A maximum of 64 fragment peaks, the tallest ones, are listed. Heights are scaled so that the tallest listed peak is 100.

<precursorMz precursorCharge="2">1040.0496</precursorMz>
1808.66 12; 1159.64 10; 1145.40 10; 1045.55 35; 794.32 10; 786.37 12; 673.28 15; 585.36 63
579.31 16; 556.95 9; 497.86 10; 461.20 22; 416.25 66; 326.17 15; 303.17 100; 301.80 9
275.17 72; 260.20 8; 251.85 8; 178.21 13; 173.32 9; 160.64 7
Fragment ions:
260.20 → y2
275.17 → a2
303.17 → b2
326.17 → int(DLP)
416.25 → b3
461.20 → int(PFTD)
579.31 → b4
585.36 → y5
673.28 → int(PFTDPD)
1045.55 → y9
Proposed peptide: (+26.02)-YLIYLNDLPFTDPDILK [uncertain, 40%]

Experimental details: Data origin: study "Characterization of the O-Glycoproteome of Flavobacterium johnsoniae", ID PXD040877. The sample analysed here came from Flavobacterium johnsoniae UW101. The sample: strain: UW101; material: soluble fraction; extract: SDS-PAGE gel bands, trypsin digest. The digestion used trypsin. Data acquired on Orbitrap Fusion Lumos.